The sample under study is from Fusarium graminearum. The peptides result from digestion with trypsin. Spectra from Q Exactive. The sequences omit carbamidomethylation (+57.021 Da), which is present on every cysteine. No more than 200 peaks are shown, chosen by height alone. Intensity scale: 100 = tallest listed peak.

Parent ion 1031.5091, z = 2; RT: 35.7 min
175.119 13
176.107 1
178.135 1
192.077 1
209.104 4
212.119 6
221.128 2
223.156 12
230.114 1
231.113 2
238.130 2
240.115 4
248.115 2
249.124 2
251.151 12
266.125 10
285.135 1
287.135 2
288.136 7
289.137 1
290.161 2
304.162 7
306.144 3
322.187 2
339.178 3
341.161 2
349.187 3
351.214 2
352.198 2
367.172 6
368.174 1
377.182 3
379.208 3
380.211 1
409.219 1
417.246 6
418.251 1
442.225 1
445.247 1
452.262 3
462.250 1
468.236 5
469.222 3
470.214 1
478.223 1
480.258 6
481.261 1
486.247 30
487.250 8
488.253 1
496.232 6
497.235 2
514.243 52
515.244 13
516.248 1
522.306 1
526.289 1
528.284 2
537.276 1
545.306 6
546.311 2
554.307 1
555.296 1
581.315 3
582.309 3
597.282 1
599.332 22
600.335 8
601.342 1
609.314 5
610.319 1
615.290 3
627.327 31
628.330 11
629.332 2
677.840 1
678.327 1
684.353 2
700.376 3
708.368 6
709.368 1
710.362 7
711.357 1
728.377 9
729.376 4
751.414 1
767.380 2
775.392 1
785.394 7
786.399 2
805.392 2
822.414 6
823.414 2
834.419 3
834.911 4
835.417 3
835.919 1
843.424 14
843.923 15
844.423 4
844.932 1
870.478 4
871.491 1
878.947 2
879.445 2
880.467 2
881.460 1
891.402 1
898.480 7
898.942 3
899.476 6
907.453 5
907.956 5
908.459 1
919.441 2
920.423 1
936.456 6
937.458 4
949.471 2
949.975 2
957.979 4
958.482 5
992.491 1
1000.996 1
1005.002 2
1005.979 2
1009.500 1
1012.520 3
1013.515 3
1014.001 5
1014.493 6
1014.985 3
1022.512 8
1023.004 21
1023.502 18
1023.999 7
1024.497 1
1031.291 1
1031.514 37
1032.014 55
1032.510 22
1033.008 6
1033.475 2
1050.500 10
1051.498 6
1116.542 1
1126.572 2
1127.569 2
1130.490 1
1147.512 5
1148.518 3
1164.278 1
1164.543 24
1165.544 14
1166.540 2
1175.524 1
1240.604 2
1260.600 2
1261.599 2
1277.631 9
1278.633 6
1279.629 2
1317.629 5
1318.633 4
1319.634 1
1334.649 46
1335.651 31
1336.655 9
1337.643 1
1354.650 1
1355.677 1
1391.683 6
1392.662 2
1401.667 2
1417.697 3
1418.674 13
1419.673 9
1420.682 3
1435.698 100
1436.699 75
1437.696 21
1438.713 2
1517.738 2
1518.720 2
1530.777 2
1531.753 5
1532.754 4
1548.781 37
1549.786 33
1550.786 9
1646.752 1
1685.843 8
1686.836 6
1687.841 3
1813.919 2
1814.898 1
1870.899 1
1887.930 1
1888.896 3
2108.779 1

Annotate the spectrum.
175.12 → y1
209.10 → internal AH
221.13 → a2
223.16 → internal HI-CO
230.11 → internal TGA
231.11 → b2-H2O
249.12 → b2
251.15 → internal HI
266.13 → internal GAH
287.14 → y2-NH3
288.14 → b3-H2O
289.14 → b3-H2O+i
304.16 → y2
306.14 → b3
322.19 → internal AHI
349.19 → a4
352.20 → internal HIT
367.17 → internal TGAH
368.17 → internal TGAH+i
377.18 → b4
379.21 → internal GAHI
380.21 → internal GAHI+i
409.22 → internal HITG
417.25 → y3
418.25 → y3+i
486.25 → a5
487.25 → a5+i
488.25 → a5+2i
496.23 → b5-H2O
497.24 → b5-H2O+i
514.24 → b5
515.24 → b5+i
516.25 → b5+2i
528.28 → y4-NH3
545.31 → y4
546.31 → y4+i
599.33 → a6
600.34 → a6+i
601.34 → a6+2i
609.31 → b6-H2O
610.32 → b6-H2O+i
627.33 → b6
628.33 → b6+i
629.33 → b6+2i
700.38 → a7
708.37 → y5
709.37 → y5+i
710.36 → b7-H2O
728.38 → b7
729.38 → b7+i
767.38 → b8-H2O
785.39 → b8
786.40 → b8+i
805.39 → y6-NH3
822.41 → y6
823.41 → y6+i
834.42 → y14-H2O²⁺
834.91 → y14-NH3²⁺
835.42 → y14-NH3²⁺+i
835.92 → y14-NH3²⁺+2i
843.42 → y14²⁺
843.92 → y14²⁺+i
844.42 → y14²⁺+2i
844.93 → y14²⁺+3i
878.95 → y15²⁺
879.45 → y15²⁺+i
880.47 → b9-H2O
898.48 → b9
898.94 → y16-NH3²⁺
899.48 → b9+i
907.45 → y16²⁺
907.96 → y16²⁺+i
908.46 → y16²⁺+2i
936.46 → y7
937.46 → y7+i
949.47 → y17-NH3²⁺
949.98 → y17-NH3²⁺+i
957.98 → y17²⁺
958.48 → y17²⁺+i
1012.52 → b10
1013.52 → b10+i
1022.51 → prec-H2O²⁺
1023.00 → prec-NH3²⁺
1023.50 → prec-NH3²⁺+i
1024.00 → prec-NH3²⁺+2i
1024.50 → prec-NH3²⁺+3i
1031.51 → prec²⁺
1032.01 → prec²⁺+i
1032.51 → prec²⁺+2i
1033.01 → prec²⁺+3i
1033.48 → y8-NH3
1050.50 → y8
1051.50 → y8+i
1126.57 → b11
1127.57 → b11+i
1147.51 → y9-NH3
1148.52 → y9-NH3+i
1164.54 → y9
1165.54 → y9+i
1166.54 → y9+2i
1240.60 → b12
1260.60 → y10-NH3
1261.60 → y10-NH3+i
1277.63 → y10
1278.63 → y10+i
1279.63 → y10+2i
1317.63 → y11-NH3
1318.63 → y11-NH3+i
1319.63 → y11-NH3+2i
1334.65 → y11
1335.65 → y11+i
1336.66 → y11+2i
1354.65 → b13
1417.70 → y12-H2O
1418.67 → y12-NH3
1419.67 → y12-NH3+i
1420.68 → y12-NH3+2i
1435.70 → y12
1436.70 → y12+i
1437.70 → y12+2i
1530.78 → y13-H2O
1531.75 → y13-NH3
1532.75 → y13-NH3+i
1548.78 → y13
1549.79 → y13+i
1550.79 → y13+2i
1685.84 → y14
1686.84 → y14+i
1687.84 → y14+2i

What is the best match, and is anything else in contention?
FTGAHITGLNNNNYQIER (prob. 0.99)

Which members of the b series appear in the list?
b2, b3, b4, b5, b6, b7, b8, b9, b10, b11, b12 and b13.

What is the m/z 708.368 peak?
m/z 708.368 is identified as y5, representing the last 5 residues (YQIER), charge 1+.